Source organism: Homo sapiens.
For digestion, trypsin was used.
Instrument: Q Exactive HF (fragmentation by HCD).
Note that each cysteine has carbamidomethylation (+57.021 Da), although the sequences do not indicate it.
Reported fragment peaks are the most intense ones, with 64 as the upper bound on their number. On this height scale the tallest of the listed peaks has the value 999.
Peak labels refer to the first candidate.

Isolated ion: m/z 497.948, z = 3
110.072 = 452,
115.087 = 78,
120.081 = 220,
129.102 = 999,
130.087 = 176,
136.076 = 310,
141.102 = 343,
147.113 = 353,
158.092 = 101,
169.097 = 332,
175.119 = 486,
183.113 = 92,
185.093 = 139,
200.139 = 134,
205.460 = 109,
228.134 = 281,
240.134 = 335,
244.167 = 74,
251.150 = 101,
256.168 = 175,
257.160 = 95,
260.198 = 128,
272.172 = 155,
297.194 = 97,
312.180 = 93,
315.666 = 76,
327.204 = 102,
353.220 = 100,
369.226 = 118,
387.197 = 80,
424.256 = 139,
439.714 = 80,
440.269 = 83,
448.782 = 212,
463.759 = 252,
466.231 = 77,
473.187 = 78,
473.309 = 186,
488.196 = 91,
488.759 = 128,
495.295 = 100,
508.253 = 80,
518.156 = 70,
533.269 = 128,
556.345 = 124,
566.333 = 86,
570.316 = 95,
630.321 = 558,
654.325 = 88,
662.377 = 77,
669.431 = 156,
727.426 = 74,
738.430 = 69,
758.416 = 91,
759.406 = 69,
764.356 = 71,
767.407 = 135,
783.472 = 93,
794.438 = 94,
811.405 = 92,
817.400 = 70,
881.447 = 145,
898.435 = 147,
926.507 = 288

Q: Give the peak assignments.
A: 147.11 [y1], 533.27 [y7], 630.32 [y8], 315.67 [y8++], 758.42 [y9], 926.51 [y11], 463.76 [y11++], 570.32 [y14++], 662.38 [y16++], 169.10 [b2], 240.13 [b3], 353.22 [b4], 424.26 [b5], 495.30 [b6], 566.33 [b7], 129.10 [y1-H2O], 130.09 [y1-NH3], 141.10 [a2], 256.17 [AAL internal], 297.19 [PAK internal], 327.20 [AALA internal]

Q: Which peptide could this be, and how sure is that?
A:
  PAALAAAPAKPGGAGGSK	99%

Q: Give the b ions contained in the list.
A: b2, b3, b4, b5, b6 and b7.